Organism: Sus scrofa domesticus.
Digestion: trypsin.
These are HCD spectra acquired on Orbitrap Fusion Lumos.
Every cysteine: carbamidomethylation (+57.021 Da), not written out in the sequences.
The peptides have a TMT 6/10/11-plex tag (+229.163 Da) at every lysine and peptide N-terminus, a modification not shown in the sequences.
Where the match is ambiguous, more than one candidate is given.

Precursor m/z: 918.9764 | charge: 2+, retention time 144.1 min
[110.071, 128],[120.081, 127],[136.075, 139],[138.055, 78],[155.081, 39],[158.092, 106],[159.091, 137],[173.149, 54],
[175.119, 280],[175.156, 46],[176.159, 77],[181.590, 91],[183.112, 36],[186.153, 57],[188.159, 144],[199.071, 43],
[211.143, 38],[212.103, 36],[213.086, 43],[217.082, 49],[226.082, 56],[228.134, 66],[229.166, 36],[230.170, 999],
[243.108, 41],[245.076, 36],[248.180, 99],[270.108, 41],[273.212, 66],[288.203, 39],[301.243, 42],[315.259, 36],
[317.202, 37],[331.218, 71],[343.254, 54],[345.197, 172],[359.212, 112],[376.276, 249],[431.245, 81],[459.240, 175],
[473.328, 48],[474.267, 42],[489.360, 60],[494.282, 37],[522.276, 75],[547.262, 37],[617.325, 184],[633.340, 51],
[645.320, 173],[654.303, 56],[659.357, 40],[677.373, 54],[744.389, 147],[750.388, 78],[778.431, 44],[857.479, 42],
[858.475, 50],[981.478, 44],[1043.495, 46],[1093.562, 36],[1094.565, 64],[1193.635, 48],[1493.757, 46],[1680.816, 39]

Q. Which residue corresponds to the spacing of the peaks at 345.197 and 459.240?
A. The residue matching the gap of 114.043 is asparagine (N), residue mass 114.043.

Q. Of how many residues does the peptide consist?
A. A total of 13 residues.

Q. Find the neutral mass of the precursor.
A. 1835.938 Da, from (m/z − 1.00728) × 2.

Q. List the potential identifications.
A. DNWVLSSEINQFR
Confidence: 99%

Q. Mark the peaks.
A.
mz,ion
175.119,y1
677.373,y5
1093.562,y9
345.197,b1
459.240,b2
645.320,b3
744.389,b4
857.479,b5
158.092,y1-NH3
547.262,y4-NH3
317.202,a1
431.245,a2
617.325,a3
120.081,imm(F)
159.091,imm(W)
230.170,tag ion

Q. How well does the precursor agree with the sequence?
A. m/z calculated: 918.9757. Resulting error: +0.7 ppm.

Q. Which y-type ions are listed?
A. y1, y5 and y9.

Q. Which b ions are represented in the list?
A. b1, b2, b3, b4 and b5.